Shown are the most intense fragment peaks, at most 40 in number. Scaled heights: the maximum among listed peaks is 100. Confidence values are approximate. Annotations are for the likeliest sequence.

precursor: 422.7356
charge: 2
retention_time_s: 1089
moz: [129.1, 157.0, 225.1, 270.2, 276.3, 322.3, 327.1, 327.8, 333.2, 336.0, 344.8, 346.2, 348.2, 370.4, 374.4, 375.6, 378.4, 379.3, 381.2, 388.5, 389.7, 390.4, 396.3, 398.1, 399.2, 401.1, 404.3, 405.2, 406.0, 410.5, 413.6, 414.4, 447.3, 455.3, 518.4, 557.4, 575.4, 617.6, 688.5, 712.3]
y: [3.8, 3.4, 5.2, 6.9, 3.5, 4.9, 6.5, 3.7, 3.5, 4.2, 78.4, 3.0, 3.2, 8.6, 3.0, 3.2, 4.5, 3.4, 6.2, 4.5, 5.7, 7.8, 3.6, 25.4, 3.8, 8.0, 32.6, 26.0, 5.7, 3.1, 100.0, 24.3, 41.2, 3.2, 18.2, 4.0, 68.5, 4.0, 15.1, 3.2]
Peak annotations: 390.4 = y3; 447.3 = y4; 518.4 = y5; 575.4 = y6; 688.5 = y7; 344.8 = y7^2; 270.2 = b3; 398.1 = b5; 455.3 = b6; 557.4 = y6-18; 129.1 = a2; 370.4 = a5; 413.6 = prec-18^2; 399.2 = b5 13C
Candidate peptides:
- GVIGAGTNR: 99%
Mods: none
Molecular formula: C34H61N13O12
Monoisotopic mass: 843.4563 Da
Precursor error: +0.5 ppm
Matched intensity: 68%
Backbone bonds with an ion: 5 of 8
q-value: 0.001
Neutral mass: 843.457 Da

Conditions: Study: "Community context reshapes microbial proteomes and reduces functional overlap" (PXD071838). The digesting enzyme was trypsin. The fragments were produced by CID. Fragment masses are of low resolution, good to about 0.5 m/z.